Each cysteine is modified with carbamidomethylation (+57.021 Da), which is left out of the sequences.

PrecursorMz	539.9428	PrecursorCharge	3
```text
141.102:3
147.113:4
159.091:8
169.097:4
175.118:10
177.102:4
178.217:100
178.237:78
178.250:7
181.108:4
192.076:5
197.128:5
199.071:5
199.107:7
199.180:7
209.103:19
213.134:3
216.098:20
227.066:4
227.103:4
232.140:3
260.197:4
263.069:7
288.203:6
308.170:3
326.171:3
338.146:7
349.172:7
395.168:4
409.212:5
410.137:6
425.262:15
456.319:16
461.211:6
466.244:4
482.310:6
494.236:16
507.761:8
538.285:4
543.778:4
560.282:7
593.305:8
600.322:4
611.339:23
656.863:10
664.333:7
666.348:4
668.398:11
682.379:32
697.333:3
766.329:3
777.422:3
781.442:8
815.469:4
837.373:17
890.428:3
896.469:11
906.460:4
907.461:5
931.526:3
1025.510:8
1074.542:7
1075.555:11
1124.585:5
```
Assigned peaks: 159.09 = imm(W); 175.12 = y(1); 181.11 = a(2); 209.10 = b(2); 213.13 = y(3)++; 288.20 = y(2); 338.15 = b(3); 395.17 = b(4); 425.26 = y(3); 494.24 = b(5); 593.31 = b(6); 611.34 = y(4); 682.38 = y(5); 781.44 = y(6); 837.37 = b(8); 896.47 = y(7); 1025.51 = y(8); 1124.59 = y(9)
First choice: AHEGVVEDVAWHLR (0.99)
Mods: none
Error: +0.4 ppm
Explained intensity: 32%
Cleavages seen: 12 of 13
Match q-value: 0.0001
Protein's organism: Arabidopsis thaliana
Measured neutral mass: 1616.807 Da
Order not shown by the fragments: A1-H2

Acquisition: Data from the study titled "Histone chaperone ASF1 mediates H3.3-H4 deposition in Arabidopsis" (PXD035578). Origin (species): Arabidopsis thaliana. Conditions of this sample: strain: Col-0; method: IP-MS, 140 min gradient, Orbitrap. Peptides were produced with trypsin as the protease. The fragments were produced by HCD.